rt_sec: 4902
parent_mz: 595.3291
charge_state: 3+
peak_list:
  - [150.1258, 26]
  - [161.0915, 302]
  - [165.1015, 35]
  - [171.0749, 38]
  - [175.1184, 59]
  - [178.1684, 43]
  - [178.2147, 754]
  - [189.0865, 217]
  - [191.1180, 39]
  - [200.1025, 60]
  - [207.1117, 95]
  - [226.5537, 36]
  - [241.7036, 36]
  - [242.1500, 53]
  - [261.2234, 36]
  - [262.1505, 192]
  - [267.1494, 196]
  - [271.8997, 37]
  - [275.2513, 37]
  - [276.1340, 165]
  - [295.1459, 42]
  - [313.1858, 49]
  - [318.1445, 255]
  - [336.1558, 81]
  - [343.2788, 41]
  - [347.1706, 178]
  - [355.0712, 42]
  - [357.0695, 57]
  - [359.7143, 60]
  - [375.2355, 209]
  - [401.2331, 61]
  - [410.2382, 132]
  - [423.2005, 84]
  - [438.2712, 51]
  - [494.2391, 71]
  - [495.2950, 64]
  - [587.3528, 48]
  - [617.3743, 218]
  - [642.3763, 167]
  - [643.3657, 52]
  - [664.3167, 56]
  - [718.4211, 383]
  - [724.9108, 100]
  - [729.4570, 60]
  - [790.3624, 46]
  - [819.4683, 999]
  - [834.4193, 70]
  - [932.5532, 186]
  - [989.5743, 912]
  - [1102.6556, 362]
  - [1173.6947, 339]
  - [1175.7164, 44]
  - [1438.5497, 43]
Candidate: TSFFQALGITTK[+114.0429]ISR
Reliability: 0.99
Modifications: a diglycine remnant of ubiquitin on K12; Elemental formula: C80H130N22O24; Calculated monoisotopic mass: 1782.9628 Da; Mass error: +1.5 ppm; Explained intensity: 79%; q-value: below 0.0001; Precursor neutral mass: 1782.965 Da
Peak annotations:
m/z 819.4683: y6
m/z 989.5743: y8
m/z 718.4211: y5
m/z 1102.6556: y9
m/z 1173.6947: y10
m/z 161.0915: a2
m/z 318.1445: b3-H2O
m/z 617.3743: y4
m/z 189.0865: b2
m/z 375.2355: y3
m/z 267.1494: internal-FF-CO
m/z 262.1505: y2
m/z 932.5532: y7
m/z 347.1706: internal-FQA
m/z 642.3763: y11-H2O²⁺
m/z 276.1340: internal-FQ
m/z 410.2382: y6²⁺
m/z 724.9108: y12²⁺
m/z 423.2005: internal-FFQ
m/z 336.1558: b3
m/z 494.2391: internal-FFQA
m/z 834.4193: b8-H2O
m/z 495.2950: y8²⁺
m/z 401.2331: y6-H2O²⁺
m/z 200.1025: internal-QA
m/z 359.7143: y5²⁺
m/z 175.1184: y1
m/z 242.1500: internal-ALG
m/z 313.1858: internal-QAL
m/z 587.3528: y10²⁺
m/z 295.1459: internal-FF
m/z 171.0749: b2-H2O

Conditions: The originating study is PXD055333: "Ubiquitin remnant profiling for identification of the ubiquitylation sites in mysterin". Source organism: Homo sapiens. enzyme=trypsin. Run on Orbitrap Fusion Lumos, fragmented with HCD.